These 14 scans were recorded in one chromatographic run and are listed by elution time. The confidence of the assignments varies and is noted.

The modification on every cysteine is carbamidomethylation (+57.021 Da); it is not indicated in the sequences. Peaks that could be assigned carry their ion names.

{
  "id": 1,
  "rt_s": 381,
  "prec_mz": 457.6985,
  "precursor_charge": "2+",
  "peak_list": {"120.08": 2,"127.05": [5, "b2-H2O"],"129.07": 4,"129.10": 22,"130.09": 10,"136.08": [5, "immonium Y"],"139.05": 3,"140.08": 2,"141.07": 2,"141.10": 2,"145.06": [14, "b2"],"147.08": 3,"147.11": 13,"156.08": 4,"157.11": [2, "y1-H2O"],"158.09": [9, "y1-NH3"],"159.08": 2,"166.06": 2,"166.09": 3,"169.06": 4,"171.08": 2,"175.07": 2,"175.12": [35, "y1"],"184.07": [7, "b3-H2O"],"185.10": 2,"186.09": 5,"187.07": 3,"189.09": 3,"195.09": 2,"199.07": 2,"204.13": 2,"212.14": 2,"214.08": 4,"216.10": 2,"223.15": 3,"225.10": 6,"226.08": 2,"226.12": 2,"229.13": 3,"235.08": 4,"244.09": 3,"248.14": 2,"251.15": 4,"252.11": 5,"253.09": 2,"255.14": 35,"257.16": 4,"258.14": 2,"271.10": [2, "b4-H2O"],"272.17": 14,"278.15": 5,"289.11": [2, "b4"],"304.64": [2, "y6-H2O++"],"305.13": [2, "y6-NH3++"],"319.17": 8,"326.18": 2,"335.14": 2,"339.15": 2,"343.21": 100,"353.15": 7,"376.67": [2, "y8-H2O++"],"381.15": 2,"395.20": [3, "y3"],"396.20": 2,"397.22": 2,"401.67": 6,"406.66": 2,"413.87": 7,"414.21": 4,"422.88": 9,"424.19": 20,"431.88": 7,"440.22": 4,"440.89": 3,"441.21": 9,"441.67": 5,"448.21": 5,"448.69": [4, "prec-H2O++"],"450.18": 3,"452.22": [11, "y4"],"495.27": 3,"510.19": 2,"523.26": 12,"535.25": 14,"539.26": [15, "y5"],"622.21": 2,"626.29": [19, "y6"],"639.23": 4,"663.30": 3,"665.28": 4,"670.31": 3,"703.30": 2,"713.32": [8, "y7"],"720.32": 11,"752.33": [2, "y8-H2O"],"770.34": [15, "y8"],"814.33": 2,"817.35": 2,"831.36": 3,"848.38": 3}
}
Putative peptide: GSGSSSGGYR (confidence 99%)
PTMs: none; Elemental formula: C35H55N13O16; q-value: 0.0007; Protein's organism: Homo sapiens; Neutral mass: 913.382 Da; Peptide ends: one end was not made by the enzyme

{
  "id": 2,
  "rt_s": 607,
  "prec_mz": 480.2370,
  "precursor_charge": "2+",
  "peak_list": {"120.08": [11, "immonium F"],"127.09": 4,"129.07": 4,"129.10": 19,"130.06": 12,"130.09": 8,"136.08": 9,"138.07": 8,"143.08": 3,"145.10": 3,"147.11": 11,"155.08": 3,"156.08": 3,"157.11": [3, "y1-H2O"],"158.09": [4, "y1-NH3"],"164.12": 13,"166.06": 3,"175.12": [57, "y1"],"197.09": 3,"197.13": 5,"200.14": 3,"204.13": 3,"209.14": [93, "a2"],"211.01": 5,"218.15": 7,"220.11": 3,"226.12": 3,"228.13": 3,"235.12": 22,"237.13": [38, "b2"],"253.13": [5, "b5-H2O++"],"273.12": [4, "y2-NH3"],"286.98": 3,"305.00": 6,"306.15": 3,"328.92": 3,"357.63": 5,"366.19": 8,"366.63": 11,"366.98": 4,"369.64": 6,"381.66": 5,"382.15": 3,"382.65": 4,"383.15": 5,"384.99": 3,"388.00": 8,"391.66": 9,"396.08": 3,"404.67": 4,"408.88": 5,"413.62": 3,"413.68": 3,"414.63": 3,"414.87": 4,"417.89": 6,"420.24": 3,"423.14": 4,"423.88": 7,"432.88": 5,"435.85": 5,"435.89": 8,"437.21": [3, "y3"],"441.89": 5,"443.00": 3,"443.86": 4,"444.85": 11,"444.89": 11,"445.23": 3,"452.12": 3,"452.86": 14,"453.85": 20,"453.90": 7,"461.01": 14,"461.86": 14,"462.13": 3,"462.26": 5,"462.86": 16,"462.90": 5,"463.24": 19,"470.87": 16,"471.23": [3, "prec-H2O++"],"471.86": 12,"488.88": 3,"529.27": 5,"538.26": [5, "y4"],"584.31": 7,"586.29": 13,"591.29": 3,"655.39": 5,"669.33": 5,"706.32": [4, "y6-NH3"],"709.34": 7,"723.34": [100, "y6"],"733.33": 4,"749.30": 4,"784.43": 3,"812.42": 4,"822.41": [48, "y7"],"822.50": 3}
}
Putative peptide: HVGQTFDR (confidence 98%)
PTMs: none; Elemental formula: C41H62N14O13; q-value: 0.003; Protein's organism: Mus musculus; Neutral mass: 958.459 Da; Peptide ends: one end was not made by the enzyme

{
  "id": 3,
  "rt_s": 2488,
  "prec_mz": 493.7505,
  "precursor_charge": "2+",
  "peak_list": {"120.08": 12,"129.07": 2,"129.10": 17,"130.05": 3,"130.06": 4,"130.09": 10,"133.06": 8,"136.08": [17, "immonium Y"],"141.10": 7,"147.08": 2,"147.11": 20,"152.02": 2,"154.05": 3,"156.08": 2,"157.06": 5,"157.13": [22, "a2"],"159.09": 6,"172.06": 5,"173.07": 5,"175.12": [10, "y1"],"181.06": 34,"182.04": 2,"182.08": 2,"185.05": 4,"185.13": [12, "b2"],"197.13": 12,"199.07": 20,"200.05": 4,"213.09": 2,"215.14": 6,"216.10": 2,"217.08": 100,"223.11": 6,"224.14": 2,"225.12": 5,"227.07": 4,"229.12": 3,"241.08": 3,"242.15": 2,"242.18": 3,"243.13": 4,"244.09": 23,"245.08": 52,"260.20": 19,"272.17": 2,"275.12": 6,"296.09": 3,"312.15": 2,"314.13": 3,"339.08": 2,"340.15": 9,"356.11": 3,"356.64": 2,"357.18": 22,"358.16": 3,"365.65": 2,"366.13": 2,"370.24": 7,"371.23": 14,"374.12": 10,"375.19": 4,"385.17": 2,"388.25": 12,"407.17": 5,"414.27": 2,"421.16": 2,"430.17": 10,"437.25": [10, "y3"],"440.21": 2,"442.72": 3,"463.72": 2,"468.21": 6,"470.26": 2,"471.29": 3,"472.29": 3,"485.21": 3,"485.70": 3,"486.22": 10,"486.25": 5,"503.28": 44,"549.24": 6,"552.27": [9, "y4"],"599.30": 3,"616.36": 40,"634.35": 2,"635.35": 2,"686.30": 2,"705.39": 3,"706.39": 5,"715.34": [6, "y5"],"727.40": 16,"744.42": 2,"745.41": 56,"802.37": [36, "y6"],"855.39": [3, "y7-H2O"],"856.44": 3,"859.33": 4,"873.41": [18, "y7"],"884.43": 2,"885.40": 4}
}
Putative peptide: LASYDYVR (confidence 90%)
PTMs: none; Elemental formula: C45H67N11O14; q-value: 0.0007; Protein's organism: Mus musculus; Neutral mass: 985.486 Da; Peptide ends: one end was not made by the enzyme

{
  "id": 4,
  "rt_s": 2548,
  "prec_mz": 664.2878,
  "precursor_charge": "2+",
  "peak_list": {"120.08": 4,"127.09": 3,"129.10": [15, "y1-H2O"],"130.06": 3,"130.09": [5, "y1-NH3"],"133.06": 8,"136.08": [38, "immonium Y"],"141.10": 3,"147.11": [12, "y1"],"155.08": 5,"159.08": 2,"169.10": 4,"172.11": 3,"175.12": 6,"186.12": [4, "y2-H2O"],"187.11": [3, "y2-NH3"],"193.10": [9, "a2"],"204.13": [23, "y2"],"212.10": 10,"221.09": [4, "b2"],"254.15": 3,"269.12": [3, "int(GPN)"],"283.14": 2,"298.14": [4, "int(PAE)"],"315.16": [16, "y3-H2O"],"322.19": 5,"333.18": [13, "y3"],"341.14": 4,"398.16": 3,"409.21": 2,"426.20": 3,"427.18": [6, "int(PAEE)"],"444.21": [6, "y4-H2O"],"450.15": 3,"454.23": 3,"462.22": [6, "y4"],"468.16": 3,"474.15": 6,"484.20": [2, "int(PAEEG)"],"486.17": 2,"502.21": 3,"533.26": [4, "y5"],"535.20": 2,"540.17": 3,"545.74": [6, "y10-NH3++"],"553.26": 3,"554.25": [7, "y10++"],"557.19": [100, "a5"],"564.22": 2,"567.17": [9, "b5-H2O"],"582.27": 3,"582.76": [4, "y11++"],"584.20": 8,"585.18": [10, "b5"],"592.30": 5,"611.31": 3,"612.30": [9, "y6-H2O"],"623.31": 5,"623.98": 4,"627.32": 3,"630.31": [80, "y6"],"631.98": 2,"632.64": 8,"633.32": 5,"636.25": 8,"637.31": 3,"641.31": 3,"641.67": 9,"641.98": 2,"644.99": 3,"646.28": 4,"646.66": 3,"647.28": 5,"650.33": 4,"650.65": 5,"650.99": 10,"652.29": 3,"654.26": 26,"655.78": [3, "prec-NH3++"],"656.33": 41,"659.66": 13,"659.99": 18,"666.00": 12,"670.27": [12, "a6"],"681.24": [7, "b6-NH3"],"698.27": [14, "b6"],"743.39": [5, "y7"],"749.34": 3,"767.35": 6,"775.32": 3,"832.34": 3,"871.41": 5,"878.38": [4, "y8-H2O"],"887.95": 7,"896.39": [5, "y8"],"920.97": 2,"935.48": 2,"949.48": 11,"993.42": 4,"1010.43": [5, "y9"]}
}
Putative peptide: YGPNELPAEEGK plus an aluminium ion in place of three protons (+23.958 Da), site not determined (confidence 90%)
Protein's organism: Mus musculus; Neutral mass: 1326.561 Da

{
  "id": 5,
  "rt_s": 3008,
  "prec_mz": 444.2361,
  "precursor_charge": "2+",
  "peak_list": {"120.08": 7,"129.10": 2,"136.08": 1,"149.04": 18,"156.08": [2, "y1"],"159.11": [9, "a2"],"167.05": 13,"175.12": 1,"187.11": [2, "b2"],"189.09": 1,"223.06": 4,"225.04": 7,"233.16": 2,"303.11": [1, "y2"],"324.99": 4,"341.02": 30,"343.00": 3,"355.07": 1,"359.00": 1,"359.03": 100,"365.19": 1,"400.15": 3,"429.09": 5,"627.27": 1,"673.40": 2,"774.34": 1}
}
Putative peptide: SVATLLM[Oxidation]H (confidence 30%)
Neutral mass: 886.458 Da

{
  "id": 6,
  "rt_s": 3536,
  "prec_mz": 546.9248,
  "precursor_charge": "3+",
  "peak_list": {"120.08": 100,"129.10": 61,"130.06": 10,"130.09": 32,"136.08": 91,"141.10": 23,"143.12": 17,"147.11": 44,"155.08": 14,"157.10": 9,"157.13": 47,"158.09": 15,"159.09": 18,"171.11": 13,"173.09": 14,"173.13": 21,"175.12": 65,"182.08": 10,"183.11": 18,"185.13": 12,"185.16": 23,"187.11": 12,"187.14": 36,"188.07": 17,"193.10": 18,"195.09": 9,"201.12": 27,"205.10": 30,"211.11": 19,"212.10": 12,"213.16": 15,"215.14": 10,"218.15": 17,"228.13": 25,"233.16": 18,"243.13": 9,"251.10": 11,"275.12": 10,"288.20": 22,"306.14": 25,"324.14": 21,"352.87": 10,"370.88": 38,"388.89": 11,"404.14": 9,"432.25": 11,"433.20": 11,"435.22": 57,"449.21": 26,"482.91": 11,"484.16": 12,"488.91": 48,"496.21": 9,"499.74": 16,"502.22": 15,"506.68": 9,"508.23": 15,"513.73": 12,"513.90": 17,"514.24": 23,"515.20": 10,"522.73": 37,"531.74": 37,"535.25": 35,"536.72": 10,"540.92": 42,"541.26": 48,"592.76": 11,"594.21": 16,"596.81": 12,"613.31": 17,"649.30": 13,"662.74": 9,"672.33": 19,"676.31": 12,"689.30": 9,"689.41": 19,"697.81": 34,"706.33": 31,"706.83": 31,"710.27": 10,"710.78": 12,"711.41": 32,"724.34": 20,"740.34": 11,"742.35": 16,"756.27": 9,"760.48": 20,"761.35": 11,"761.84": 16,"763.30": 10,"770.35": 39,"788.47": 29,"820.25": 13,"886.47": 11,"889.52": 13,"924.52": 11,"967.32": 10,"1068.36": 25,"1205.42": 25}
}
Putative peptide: unassigned
Neutral mass: 1637.753 Da

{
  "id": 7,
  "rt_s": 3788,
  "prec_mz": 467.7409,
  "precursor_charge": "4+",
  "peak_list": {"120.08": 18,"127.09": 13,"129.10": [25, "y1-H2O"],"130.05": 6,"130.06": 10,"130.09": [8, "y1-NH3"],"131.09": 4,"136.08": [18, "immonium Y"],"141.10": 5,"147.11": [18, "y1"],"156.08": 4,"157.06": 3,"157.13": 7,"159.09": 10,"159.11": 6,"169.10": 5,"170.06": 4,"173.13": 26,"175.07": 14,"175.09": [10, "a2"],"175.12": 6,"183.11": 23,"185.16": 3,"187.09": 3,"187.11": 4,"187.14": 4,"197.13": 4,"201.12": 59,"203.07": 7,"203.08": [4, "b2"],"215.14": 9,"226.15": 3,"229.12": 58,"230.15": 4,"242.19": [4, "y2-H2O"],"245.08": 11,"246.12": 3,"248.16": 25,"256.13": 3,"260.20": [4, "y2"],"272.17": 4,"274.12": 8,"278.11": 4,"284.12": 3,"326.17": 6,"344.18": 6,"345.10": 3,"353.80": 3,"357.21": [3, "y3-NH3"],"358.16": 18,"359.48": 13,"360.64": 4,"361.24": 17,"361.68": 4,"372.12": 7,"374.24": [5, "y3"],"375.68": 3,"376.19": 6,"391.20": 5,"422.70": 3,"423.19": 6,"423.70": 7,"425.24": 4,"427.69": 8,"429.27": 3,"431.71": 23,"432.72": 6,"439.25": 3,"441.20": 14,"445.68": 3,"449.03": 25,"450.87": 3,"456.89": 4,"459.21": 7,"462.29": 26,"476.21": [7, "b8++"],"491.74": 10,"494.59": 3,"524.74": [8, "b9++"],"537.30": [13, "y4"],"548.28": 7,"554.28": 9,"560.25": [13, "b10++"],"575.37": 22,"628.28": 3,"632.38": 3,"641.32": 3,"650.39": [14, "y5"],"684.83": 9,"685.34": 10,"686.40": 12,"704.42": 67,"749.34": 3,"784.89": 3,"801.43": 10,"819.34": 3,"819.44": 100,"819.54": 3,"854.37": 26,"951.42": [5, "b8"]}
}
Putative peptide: AMMTHLHEPAVLYNLK (confidence 90%)
PTMs: none; Elemental formula: C84H134N22O22S2; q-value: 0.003; Neutral mass: 1866.934 Da; Peptide ends: one end was not made by the enzyme

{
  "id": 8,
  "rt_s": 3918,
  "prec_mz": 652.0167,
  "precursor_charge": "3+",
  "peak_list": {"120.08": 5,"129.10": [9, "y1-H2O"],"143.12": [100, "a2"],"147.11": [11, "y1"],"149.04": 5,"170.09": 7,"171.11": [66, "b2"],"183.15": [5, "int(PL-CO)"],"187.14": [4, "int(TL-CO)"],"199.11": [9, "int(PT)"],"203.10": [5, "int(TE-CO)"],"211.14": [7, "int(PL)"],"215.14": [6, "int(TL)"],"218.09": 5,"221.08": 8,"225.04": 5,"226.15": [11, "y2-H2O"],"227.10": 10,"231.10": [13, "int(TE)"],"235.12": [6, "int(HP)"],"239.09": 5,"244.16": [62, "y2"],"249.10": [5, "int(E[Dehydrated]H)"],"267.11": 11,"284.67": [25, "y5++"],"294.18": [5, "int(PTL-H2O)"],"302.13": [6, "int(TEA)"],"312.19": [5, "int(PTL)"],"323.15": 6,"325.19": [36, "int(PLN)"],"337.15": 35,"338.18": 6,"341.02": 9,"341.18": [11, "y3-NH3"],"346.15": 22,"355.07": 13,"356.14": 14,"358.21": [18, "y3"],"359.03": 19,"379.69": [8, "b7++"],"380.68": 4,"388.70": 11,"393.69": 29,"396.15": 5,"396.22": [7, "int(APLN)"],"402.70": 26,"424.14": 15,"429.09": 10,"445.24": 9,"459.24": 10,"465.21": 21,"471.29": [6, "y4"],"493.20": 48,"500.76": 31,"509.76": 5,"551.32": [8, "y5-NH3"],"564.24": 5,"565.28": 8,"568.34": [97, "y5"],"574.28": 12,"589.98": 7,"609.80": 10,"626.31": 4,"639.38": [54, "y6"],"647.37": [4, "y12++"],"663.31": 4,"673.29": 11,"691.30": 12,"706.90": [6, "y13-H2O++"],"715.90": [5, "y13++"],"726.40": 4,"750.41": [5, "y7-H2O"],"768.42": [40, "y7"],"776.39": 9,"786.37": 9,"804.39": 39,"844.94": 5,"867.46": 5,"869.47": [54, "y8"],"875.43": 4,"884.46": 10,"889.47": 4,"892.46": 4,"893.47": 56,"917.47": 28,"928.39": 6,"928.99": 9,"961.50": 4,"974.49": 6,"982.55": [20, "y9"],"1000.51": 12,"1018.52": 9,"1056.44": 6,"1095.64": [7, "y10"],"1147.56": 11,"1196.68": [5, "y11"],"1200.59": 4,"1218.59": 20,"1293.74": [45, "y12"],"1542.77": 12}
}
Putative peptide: VALEE[Dehydrated]HPTLLTEAPLNPK (confidence 40%); else VALE[Dehydrated]EHPTLLTEAPLNPK (confidence 40%)
Positional isomers that this scan does not fully resolve.
Neutral mass: 1953.028 Da

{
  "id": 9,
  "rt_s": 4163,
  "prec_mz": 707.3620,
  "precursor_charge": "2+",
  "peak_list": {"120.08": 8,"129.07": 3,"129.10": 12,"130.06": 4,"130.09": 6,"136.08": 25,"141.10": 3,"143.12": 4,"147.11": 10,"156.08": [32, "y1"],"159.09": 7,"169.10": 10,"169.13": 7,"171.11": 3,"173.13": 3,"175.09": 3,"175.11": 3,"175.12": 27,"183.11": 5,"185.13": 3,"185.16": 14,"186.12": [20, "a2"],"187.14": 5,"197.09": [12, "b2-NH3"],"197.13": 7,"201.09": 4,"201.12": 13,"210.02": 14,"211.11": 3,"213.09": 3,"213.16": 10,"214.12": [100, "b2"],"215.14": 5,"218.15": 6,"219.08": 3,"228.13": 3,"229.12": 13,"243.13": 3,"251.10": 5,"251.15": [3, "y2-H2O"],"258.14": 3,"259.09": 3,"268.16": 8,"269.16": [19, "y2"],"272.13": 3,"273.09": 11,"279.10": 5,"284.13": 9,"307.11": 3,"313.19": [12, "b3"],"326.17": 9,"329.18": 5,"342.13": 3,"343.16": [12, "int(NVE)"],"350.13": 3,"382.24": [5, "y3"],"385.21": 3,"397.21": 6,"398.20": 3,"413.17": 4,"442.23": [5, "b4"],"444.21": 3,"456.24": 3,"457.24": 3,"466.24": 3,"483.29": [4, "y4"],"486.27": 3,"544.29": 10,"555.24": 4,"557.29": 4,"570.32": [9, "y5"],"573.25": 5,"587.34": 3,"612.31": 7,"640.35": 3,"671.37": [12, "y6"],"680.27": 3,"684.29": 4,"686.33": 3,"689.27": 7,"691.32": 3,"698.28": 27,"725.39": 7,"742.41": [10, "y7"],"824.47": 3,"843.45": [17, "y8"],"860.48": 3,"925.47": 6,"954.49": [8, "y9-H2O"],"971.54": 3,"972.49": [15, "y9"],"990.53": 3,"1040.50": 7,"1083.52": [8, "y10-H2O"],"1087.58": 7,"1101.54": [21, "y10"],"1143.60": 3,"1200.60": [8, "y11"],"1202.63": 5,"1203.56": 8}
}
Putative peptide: VNVEETATSTILH (confidence 99%)
PTMs: none; Elemental formula: C60H100N16O23; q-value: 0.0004; Protein's organism: Mus musculus; Neutral mass: 1412.709 Da; Peptide ends: one end was not made by the enzyme

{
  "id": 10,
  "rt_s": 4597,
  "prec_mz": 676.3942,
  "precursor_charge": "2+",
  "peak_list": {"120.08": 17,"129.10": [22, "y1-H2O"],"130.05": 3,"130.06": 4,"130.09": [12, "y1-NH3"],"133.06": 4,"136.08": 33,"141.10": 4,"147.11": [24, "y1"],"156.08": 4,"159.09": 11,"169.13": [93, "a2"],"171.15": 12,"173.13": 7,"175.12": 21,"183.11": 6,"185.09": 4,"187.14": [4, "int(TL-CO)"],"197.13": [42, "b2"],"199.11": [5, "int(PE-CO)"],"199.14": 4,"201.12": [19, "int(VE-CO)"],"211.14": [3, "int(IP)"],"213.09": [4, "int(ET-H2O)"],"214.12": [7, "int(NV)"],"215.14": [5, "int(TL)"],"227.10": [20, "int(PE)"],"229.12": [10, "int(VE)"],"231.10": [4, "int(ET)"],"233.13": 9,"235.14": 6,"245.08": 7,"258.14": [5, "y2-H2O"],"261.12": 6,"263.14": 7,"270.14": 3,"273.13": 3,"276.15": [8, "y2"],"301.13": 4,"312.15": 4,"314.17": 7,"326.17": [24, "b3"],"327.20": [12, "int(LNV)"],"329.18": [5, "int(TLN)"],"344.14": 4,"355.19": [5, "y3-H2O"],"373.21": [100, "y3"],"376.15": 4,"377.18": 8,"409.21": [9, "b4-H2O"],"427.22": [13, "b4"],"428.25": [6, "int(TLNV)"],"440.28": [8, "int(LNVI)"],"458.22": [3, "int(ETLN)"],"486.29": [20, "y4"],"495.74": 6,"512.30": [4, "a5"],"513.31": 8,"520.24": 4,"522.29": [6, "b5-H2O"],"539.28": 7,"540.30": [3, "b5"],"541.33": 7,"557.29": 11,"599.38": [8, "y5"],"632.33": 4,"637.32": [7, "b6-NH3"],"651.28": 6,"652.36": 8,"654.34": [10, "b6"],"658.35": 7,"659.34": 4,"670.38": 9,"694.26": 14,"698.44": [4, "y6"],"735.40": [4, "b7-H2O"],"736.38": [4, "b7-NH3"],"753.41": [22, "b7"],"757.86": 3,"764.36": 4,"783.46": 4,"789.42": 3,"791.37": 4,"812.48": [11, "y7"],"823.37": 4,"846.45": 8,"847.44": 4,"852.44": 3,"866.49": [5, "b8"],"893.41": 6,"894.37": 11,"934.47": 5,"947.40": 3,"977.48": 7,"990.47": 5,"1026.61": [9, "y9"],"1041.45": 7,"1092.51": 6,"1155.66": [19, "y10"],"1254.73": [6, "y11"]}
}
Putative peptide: PVETLNVIIPEK (confidence 99%)
PTMs: none; Elemental formula: C62H106N14O19; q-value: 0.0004; Protein's organism: Mus musculus; Neutral mass: 1350.774 Da

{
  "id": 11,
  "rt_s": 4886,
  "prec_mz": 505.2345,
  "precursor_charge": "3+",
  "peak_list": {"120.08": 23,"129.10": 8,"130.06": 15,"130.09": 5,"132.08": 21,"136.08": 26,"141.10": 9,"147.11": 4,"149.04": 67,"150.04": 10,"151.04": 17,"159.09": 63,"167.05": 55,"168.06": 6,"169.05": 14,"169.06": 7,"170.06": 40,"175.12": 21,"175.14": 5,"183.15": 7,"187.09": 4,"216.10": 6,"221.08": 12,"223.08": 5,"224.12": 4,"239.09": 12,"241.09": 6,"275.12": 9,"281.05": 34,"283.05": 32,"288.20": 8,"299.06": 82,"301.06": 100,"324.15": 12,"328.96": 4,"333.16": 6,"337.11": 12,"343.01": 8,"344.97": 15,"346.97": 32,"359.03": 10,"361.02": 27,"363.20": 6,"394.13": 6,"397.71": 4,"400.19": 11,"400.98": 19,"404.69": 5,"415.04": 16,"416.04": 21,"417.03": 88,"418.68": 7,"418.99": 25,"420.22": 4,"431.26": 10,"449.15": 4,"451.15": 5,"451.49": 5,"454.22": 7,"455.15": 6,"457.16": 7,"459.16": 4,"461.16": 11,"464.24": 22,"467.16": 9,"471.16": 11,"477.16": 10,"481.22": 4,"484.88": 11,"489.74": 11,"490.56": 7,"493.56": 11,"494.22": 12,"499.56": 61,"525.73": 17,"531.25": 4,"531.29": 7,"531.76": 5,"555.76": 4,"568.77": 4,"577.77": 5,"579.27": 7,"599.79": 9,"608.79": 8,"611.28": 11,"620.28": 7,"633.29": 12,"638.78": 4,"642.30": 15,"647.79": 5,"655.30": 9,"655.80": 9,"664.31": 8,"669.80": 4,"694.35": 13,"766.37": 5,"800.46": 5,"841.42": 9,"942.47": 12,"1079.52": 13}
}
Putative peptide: not identified
Neutral mass: 1512.682 Da

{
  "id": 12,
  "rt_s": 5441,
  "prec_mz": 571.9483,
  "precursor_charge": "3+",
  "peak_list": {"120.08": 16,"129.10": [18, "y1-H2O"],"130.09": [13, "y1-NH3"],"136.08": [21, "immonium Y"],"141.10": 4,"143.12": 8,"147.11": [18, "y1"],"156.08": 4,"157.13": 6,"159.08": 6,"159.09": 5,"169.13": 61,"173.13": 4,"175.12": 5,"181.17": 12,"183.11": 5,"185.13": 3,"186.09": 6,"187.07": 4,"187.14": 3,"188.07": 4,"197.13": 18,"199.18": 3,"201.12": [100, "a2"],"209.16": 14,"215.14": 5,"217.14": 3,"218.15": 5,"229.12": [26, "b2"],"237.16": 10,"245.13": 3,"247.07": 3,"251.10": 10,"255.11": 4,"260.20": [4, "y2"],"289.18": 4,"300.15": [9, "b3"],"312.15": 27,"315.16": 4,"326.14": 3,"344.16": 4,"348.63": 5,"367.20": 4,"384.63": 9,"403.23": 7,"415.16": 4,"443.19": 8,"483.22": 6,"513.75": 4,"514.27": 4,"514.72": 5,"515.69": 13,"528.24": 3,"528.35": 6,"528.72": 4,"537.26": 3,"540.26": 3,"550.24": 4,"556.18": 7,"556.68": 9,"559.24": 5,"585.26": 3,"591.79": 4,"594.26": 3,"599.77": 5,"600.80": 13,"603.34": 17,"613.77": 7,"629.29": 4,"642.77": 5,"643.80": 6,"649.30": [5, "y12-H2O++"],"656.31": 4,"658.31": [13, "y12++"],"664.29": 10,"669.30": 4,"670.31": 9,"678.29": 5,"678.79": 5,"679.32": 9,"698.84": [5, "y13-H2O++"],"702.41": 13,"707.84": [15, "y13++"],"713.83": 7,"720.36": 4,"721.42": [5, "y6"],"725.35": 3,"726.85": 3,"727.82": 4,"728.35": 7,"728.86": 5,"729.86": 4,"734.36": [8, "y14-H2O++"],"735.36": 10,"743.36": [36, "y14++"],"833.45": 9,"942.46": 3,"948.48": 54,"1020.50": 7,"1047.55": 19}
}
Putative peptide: DLAVDSASPVYQAVIK with a calcium ion in place of two protons (+37.947 Da) (unlocalised) (confidence 40%)
Neutral mass: 1712.823 Da

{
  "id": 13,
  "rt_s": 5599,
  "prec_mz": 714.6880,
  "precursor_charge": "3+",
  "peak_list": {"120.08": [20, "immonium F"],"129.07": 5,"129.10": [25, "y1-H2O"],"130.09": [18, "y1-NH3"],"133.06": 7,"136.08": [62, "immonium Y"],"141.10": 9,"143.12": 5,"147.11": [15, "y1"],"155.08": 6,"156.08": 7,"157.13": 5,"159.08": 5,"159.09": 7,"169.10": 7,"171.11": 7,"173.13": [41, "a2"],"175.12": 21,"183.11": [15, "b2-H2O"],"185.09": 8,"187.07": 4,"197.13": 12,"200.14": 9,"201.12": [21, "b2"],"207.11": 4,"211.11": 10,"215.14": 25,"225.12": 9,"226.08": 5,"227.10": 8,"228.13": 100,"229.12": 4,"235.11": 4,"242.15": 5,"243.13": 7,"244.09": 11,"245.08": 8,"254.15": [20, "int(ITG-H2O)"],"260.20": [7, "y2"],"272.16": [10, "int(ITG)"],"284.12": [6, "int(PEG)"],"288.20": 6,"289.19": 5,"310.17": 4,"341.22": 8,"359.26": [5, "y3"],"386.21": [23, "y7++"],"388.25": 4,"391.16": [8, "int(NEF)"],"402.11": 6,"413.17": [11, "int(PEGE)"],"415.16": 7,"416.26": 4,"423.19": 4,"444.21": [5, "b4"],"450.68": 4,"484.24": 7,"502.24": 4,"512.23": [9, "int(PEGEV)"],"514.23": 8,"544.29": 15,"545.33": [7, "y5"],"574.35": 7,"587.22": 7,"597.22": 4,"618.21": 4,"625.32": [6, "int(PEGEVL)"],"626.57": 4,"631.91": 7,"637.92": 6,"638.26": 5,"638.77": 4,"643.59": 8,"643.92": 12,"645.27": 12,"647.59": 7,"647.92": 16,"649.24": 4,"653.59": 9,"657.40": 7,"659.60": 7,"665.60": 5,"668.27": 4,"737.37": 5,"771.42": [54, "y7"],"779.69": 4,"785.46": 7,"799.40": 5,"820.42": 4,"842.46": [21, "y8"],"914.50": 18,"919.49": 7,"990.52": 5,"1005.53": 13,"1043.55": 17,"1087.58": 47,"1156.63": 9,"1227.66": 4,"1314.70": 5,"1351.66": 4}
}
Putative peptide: SLNEFSITGSTYAPEGEVLK (confidence 99%)
PTMs: none; Elemental formula: C95H148N22O34; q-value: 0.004; Protein's organism: Mus musculus; Neutral mass: 2141.042 Da; Peptide ends: one end was not made by the enzyme

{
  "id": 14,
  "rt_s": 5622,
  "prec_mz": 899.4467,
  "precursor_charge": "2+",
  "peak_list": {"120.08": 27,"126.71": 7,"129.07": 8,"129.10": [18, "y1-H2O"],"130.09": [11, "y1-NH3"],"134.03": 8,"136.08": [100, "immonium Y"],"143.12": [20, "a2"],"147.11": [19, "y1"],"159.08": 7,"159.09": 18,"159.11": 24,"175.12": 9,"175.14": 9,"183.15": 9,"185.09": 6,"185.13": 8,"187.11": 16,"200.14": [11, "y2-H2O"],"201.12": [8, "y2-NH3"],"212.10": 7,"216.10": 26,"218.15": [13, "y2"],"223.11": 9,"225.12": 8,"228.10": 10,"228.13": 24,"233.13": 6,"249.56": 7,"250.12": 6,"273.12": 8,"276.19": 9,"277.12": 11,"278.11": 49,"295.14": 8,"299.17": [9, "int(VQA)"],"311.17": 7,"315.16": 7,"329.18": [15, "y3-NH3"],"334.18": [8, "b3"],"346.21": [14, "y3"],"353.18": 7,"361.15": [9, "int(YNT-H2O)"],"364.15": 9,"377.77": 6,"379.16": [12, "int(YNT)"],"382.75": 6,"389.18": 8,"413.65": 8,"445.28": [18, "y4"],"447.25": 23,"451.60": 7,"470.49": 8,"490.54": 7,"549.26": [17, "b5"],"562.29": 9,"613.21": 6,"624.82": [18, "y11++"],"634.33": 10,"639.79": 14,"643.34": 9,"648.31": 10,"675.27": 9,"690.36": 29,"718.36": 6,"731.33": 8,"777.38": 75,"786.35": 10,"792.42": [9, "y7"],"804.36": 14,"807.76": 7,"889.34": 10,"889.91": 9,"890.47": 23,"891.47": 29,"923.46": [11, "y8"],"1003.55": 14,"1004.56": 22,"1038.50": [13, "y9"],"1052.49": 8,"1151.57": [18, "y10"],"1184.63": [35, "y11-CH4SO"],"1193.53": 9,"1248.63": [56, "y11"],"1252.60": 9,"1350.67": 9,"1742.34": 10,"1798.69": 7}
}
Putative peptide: GIYNTPLDMM[Oxidation]SIVQAK with an M+1 precursor (confidence 95%); else GIYNTPLDM[Oxidation]MSIVQAK with an M+1 precursor (confidence 5%)
Positional isomers that this scan does not fully resolve.
PTMs: oxidation on M10; Elemental formula: C78H129N19O25S2; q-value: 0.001; Protein's organism: Mus musculus; Neutral mass: 1796.879 Da (M+1 peak)

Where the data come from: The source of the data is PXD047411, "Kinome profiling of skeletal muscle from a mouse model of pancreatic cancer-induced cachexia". Sampled organism(s): Mus musculus. Experimental condition: strain: C57BL/6J; material: quadriceps muscle; extract: multiplexed kinase inhibitor bead enrichment. Cleavage enzyme: trypsin. Recorded with HCD fragmentation (instrument: Q Exactive HF).